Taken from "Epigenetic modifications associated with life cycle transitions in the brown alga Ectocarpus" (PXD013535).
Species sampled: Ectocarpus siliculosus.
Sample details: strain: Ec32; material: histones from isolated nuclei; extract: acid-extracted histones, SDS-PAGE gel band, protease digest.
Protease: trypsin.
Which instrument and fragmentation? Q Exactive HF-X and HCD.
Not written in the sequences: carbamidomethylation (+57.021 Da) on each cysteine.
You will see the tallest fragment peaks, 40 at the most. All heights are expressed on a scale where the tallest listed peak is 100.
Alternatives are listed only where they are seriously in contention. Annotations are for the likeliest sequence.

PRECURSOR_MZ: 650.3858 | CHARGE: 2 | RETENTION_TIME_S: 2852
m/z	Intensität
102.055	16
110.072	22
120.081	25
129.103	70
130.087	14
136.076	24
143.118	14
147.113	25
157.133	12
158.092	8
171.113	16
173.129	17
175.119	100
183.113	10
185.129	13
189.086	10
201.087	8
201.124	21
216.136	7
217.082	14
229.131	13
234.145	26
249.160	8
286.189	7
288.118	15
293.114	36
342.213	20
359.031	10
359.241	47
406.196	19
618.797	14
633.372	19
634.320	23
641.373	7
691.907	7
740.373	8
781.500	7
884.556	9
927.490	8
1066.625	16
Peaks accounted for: nothing assigned
Top candidate: unassigned